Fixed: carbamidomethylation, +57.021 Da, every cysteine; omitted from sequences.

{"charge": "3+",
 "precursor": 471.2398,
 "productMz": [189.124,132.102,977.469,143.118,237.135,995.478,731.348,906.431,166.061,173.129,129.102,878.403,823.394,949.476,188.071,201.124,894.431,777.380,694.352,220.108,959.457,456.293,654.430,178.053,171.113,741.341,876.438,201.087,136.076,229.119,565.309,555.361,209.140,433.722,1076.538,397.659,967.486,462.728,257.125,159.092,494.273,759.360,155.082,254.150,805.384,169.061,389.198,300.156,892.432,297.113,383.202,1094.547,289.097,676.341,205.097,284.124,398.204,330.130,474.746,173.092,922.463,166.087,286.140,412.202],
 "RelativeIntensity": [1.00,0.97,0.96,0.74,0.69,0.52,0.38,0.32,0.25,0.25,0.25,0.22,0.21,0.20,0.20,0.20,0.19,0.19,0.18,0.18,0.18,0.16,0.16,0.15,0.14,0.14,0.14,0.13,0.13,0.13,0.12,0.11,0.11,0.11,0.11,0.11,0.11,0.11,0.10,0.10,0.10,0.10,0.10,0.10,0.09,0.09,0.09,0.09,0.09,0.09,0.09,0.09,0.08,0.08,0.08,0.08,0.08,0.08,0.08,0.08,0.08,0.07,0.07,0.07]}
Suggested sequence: VHEKAEEATVEGL
Confidence: 99%
Chemical formula: C60H98N16O23 | Calculated mass: 1410.6991 Da | Share of listed intensity explained: 54% | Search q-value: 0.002 | Source protein: ATP-dependent RNA helicase (B0511.6, O61815) | Residues: 277-289 | Measured neutral mass: 1410.698 Da
Peak annotations: 189.124 -> y2, 132.102 -> y1, 977.469 -> b9-H2O, 237.135 -> b2, 995.478 -> b9, 173.129 -> int TV-CO, 823.394 -> b7, 201.124 -> int TV, 894.431 -> b8, 694.352 -> b6, 171.113 -> y2-H2O, 201.087 -> int AE, 229.119 -> int VE, 565.309 -> b5, 209.140 -> a2, 1076.538 -> b10-H2O, 967.486 -> a9, 494.273 -> b4, 155.082 -> int AT-H2O, 805.384 -> b7-H2O, 300.156 -> y3-H2O, 1094.547 -> b10, 676.341 -> b6-H2O, 330.130 -> int AEE, 173.092 -> int AT, 286.140 -> int VEG, 412.202 -> b7 2+

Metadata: Organism of origin: Caenorhabditis elegans. Peptides were produced with chymotrypsin as the protease.